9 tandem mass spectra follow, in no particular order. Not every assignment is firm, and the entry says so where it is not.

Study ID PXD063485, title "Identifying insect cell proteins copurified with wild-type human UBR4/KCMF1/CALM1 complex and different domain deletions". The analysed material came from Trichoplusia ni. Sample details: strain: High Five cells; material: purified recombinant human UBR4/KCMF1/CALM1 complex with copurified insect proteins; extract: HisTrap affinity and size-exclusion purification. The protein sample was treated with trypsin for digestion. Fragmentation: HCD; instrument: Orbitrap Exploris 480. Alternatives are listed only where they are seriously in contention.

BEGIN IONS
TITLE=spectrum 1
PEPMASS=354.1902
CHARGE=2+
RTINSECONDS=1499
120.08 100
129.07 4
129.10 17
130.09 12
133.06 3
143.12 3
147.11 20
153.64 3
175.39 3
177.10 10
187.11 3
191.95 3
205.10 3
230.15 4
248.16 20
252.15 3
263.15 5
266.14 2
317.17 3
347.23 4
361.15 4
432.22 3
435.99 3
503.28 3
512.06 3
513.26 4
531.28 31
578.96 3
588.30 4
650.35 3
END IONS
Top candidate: GFS(-h2o)SVTK
Certainty: tentative, 45%
Next best: GFSS(-h2o)VTK [tentative, 45%]
The peaks do not settle the modification site.
Protein: RE1-silencing transcription factor-like isoform X1 (LOC113493546, A0A7E5VGD5)
Observed mass: 706.366 Da
Peak identities, assuming the first: 147.11 is y1; 248.16 is y2; 347.23 is y3; 503.28 is y5; 252.15 is y5 2+; 650.35 is y6; 205.10 is b2; 361.15 is b4; 129.10 is y1-H2O; 130.09 is y1-NH3; 230.15 is y2-H2O; 317.17 is y6-NH3 2+; 177.10 is a2; 187.11 is internal-SV; 120.08 is imm F

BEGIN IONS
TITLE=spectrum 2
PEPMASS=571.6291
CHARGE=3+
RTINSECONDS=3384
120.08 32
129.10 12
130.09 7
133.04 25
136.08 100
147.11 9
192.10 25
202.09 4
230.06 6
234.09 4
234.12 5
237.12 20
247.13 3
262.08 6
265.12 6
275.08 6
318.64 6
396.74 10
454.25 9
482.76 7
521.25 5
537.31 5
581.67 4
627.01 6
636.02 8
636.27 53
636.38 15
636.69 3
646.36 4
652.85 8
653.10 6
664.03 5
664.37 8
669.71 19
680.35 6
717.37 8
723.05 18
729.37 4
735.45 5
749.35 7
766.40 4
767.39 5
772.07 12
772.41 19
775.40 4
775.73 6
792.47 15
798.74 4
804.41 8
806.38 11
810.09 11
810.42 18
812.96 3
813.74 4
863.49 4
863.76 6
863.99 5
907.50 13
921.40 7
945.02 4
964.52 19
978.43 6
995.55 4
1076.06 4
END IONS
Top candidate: SRNYDLGN(deam)GVVRFSK
Certainty: confident, 99%
Elemental formula: C74H117N23O24
Protein: Large ribosomal subunit protein eL6 (LOC113503104, A0A7E5WJ27)
Observed mass: 1711.865 Da
Peak identities: 147.11 is y1; 537.31 is y4; 636.38 is y5; 735.45 is y6; 792.47 is y7; 396.74 is y7 2+; 907.50 is y8; 454.25 is y8 2+; 964.52 is y9; 482.76 is y9 2+; 521.25 is b4; 636.27 is b5; 318.64 is b5 2+; 749.35 is b6; 806.38 is b7; 921.40 is b8; 978.43 is b9; 129.10 is y1-H2O; 130.09 is y1-NH3; 804.41 is y14-H2O 2+; 120.08 is imm F; 136.08 is imm Y

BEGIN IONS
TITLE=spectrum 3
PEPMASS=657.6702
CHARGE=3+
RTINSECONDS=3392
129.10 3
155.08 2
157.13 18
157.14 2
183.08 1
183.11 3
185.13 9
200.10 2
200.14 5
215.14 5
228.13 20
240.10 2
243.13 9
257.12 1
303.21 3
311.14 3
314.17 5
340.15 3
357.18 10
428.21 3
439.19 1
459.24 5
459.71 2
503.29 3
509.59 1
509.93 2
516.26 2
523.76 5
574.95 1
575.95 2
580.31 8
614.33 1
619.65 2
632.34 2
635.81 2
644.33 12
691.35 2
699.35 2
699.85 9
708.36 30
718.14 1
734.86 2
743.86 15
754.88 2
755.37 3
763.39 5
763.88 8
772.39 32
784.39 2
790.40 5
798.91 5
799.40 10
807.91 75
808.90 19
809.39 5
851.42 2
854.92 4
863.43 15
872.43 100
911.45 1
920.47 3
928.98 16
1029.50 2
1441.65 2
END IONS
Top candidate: (carb)-AIEAQQQLEREEAERK
Certainty: fairly confident, 85%
Elemental formula: C80H135N27O31
Protein: Uncharacterized abhydrolase domain-containing protein DDB_G0269086-like (LOC113499605, A0A7E5W617)
Observed mass: 1969.989 Da
Peak identities: 303.21 is y2; 503.29 is y4; 632.34 is y5; 459.24 is y7 2+; 523.76 is y8 2+; 580.31 is y9 2+; 644.33 is y10 2+; 708.36 is y11 2+; 772.39 is y12 2+; 807.91 is y13 2+; 872.43 is y14 2+; 928.98 is y15 2+; 619.65 is y15 3+; 228.13 is b2; 357.18 is b3; 428.21 is b4; 129.10 is y1-H2O; 1029.50 is y8-NH3; 699.85 is y11-NH3 2+; 763.39 is y12-H2O 2+; 763.88 is y12-NH3 2+; 798.91 is y13-H2O 2+; 799.40 is y13-NH3 2+; 863.43 is y14-H2O 2+; 200.14 is a2; 200.10 is internal-AQ; 215.14 is internal-IE-CO; 243.13 is internal-IE; 257.12 is internal-QQ; 314.17 is internal-IEA

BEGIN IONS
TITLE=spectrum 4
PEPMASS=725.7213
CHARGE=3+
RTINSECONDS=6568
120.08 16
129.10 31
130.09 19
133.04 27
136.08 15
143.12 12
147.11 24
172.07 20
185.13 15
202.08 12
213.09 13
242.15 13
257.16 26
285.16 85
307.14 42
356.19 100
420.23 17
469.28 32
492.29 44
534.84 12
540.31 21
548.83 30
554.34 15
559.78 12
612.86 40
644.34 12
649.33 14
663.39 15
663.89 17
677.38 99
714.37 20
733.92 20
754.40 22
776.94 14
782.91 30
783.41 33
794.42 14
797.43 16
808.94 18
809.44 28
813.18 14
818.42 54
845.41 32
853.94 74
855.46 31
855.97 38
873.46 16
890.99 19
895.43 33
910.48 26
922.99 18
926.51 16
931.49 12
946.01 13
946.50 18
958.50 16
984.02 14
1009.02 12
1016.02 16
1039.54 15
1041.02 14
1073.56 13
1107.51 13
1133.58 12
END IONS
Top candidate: (carb)-GALALAAGPLSHAAHGFAVLC(cam)K
Certainty: fairly confident, 90%
Elemental formula: C97H155N29O26S
Protein: non-specific serine/threonine protein kinase (LOC113507599, A0A7E5WZD4)
Observed mass: 2174.142 Da
Peak identities: 147.11 is y1; 307.14 is y2; 420.23 is y3; 794.42 is y7; 931.49 is y8; 1073.56 is y10; 649.33 is y12 2+; 754.40 is y14 2+; 782.91 is y15 2+; 818.42 is y16 2+; 853.94 is y17 2+; 910.48 is y18 2+; 946.01 is y19 2+; 172.07 is b2; 285.16 is b3; 356.19 is b4; 469.28 is b5; 540.31 is b6; 129.10 is y1-H2O; 130.09 is y1-NH3; 257.16 is a3; 185.13 is internal-AL; 120.08 is imm F; 133.04 is imm C(cam); 783.41 is y15 2+ M+1; 946.50 is y19 2+ M+1

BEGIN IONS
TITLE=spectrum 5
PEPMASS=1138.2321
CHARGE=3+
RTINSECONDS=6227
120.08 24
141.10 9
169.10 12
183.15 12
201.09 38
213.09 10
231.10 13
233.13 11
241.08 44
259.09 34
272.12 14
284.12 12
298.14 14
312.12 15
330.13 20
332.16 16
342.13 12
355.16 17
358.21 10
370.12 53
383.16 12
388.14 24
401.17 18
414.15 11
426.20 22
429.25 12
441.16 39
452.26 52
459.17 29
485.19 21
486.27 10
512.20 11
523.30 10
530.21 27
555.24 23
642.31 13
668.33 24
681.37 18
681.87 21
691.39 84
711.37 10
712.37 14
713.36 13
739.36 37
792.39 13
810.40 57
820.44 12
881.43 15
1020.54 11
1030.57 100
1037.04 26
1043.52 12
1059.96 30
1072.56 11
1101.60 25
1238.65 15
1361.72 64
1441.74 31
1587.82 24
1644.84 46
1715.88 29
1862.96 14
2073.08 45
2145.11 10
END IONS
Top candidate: EEEAAPAEGAELAAPLFAGPEPYAPLEPAAPAHK with an M+1 precursor
Certainty: confident, 99%
Elemental formula: C155H231N37O50
Protein: Enhancer of mRNA-decapping protein 4 isoform X1 (LOC113501101, A0A7E5WB31)
Observed mass: 3411.674 Da (M+1 peak)
Peak identities: 452.26 is y4; 523.30 is y5; 691.39 is y7; 820.44 is y8; 1030.57 is y10; 1101.60 is y11; 1361.72 is y13; 681.37 is y13 2+; 1587.82 is y15; 1644.84 is y16; 1715.88 is y17; 1862.96 is y18; 2073.08 is y20; 1037.04 is y20 2+; 1072.56 is y21 2+; 1441.74 is y29 2+; 259.09 is b2; 388.14 is b3; 459.17 is b4; 530.21 is b5; 241.08 is b2-H2O; 370.12 is b3-H2O; 441.16 is b4-H2O; 512.20 is b5-H2O; 231.10 is a2; 141.10 is internal-AP-CO; 169.10 is internal-AP; 201.09 is internal-EA; 272.12 is internal-EAA; 284.12 is internal-GPE; 298.14 is internal-PAE; 312.12 is internal-EEA-H2O; 330.13 is internal-EEA; 332.16 is internal-PYA; 355.16 is internal-PAEG; 358.21 is internal-PLF; 401.17 is internal-EEAA; 426.20 is internal-PAEGA; 429.25 is internal-APLF; 486.27 is internal-PLFAG; 555.24 is internal-PAEGAE; 120.08 is imm F; 681.87 is y13 2+ M+1

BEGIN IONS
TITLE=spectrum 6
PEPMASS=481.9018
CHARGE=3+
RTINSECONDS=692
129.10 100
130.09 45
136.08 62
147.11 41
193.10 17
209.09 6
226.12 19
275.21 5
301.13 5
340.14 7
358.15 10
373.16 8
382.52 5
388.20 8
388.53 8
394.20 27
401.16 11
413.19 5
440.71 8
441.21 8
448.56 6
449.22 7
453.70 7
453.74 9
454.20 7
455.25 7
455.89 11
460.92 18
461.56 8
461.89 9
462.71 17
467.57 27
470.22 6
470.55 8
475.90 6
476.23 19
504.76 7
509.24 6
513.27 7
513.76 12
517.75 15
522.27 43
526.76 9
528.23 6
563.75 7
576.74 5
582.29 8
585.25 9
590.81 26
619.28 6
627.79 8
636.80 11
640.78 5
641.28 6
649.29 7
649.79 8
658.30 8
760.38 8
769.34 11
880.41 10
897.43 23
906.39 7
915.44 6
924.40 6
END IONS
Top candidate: (carb)-GYHHRTEMNKK
Certainty: fairly confident, 85%
Elemental formula: C60H94N22O18S
Protein: 60S ribosomal protein L3 (LOC113506956, A0A7E5WYP5)
Observed mass: 1442.684 Da
Peak identities: 147.11 is y1; 275.21 is y2; 453.74 is y7 2+; 522.27 is y8 2+; 590.81 is y9 2+; 394.20 is y9 3+; 448.56 is y10 3+; 401.16 is b3; 924.40 is b7; 462.71 is b7 2+; 528.23 is b8 2+; 585.25 is b9 2+; 649.29 is b10 2+; 129.10 is y1-H2O; 130.09 is y1-NH3; 513.27 is y8-H2O 2+; 513.76 is y8-NH3 2+; 582.29 is y9-NH3 2+; 906.39 is b7-H2O; 453.70 is b7-H2O 2+; 454.20 is b7-NH3 2+; 576.74 is b9-NH3 2+; 640.78 is b10-NH3 2+; 373.16 is a3; 475.90 is prec-H2O 3+; 476.23 is prec-NH3 3+; 301.13 is internal-YH; 136.08 is imm Y; 641.28 is b10-NH3 2+ M+1; 649.79 is b10 2+ M+1

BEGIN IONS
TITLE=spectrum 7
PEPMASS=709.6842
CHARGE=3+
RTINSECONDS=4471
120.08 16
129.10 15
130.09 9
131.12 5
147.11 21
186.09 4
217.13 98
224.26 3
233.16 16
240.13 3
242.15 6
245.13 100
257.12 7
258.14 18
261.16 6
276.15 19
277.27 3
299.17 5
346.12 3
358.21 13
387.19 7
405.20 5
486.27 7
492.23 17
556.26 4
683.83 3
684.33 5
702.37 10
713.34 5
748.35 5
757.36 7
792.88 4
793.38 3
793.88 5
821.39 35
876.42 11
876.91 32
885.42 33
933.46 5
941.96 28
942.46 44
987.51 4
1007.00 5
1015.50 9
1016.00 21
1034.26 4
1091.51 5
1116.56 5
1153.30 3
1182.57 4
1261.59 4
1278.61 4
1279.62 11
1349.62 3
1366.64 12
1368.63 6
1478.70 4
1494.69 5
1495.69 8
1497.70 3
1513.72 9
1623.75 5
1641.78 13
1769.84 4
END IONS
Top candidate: PFIQGAFSYEREPISEEK
Certainty: confident, 99%
Elemental formula: C97H143N23O31
Protein: Protein 4.1 homolog isoform X1 (LOC113494423, A0A7E5VJS5)
Observed mass: 2126.031 Da
Peak identities: 147.11 is y1; 276.15 is y2; 405.20 is y3; 492.23 is y4; 702.37 is y6; 987.51 is y8; 1116.56 is y9; 1279.62 is y10; 1366.64 is y11; 683.83 is y11 2+; 1513.72 is y12; 757.36 is y12 2+; 792.88 is y13 2+; 1641.78 is y14; 821.39 is y14 2+; 1769.84 is y15; 885.42 is y15 2+; 941.96 is y16 2+; 1015.50 is y17 2+; 245.13 is b2; 358.21 is b3; 486.27 is b4; 713.34 is b12 2+; 129.10 is y1-H2O; 130.09 is y1-NH3; 258.14 is y2-H2O; 387.19 is y3-H2O; 1349.62 is y11-NH3; 1495.69 is y12-H2O; 748.35 is y12-H2O 2+; 1623.75 is y14-H2O; 876.42 is y15-H2O 2+; 876.91 is y15-NH3 2+; 217.13 is a2; 186.09 is internal-QG; 233.16 is internal-FI-CO; 242.15 is internal-IQ; 257.12 is internal-QGA; 261.16 is internal-FI; 299.17 is internal-IQG; 346.12 is internal-SEE; 556.26 is internal-PISEE; 120.08 is imm F; 684.33 is y11 2+ M+1; 942.46 is y16 2+ M+1

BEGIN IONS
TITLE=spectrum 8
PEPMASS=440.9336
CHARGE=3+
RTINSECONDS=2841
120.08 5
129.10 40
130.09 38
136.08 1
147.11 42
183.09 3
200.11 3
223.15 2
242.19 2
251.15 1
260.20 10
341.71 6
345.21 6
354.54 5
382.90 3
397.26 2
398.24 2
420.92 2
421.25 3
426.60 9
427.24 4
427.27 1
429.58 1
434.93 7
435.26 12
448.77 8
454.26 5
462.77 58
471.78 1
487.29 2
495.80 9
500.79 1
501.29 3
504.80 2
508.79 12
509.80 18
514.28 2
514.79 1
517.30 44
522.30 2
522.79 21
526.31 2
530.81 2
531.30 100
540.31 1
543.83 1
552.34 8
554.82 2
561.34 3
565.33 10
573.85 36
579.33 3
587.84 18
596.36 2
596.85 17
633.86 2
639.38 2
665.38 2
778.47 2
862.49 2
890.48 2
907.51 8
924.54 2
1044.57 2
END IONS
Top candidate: (carb)-RINVRIEHIK
Certainty: leaning, 80%
Observed mass: 1319.779 Da
Peak identities: 147.11 is y1; 260.20 is y2; 397.26 is y3; 639.38 is y5; 504.80 is y8 2+; 561.34 is y9 2+; 200.11 is b1; 427.24 is b3; 526.31 is b4; 341.71 is b5 2+; 924.54 is b7; 462.77 is b7 2+; 531.30 is b8 2+; 587.84 is b9 2+; 129.10 is y1-H2O; 130.09 is y1-NH3; 242.19 is y2-H2O; 665.38 is b5-NH3; 778.47 is b6-NH3; 907.51 is b7-NH3; 454.26 is b7-NH3 2+; 1044.57 is b8-NH3; 522.30 is b8-H2O 2+; 522.79 is b8-NH3 2+; 579.33 is b9-NH3 2+; 434.93 is prec-H2O 3+; 435.26 is prec-NH3 3+; 223.15 is internal-HI-CO; 251.15 is internal-HI

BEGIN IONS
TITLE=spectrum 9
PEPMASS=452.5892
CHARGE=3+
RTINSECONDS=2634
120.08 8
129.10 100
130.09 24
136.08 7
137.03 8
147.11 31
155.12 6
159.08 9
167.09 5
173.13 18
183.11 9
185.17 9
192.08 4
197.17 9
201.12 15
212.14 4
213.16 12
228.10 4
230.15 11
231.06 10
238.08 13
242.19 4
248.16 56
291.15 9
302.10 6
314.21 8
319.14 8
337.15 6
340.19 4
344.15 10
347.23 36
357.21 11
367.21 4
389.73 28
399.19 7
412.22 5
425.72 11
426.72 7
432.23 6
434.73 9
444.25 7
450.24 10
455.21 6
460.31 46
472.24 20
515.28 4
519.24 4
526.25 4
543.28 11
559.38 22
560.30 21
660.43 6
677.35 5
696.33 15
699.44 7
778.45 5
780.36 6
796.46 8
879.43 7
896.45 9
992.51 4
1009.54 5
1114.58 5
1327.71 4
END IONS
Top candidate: KLDDANGT(-h2o)VLVTK
Certainty: doubtful, 30%
Observed mass: 1354.746 Da
Peak identities: 147.11 is y1; 248.16 is y2; 347.23 is y3; 460.31 is y4; 559.38 is y5; 699.44 is y7; 1114.58 is y11; 242.19 is b2; 357.21 is b3; 472.24 is b4; 543.28 is b5; 399.19 is b8 2+; 896.45 is b9; 1009.54 is b10; 129.10 is y1-H2O; 130.09 is y1-NH3; 230.15 is y2-H2O; 796.46 is y8-NH3; 340.19 is b3-NH3; 455.21 is b4-NH3; 526.25 is b5-NH3; 696.33 is b7-H2O; 780.36 is b8-NH3; 879.43 is b9-NH3; 992.51 is b10-NH3; 444.25 is a4; 515.28 is a5; 155.12 is internal-T(-h2o)V-CO; 173.13 is internal-VT-CO; 183.11 is internal-T(-h2o)V; 185.17 is internal-VL-CO; 201.12 is internal-VT; 213.16 is internal-VL; 231.06 is internal-DD; 302.10 is internal-DDA; 314.21 is internal-LVT; 344.15 is internal-LDD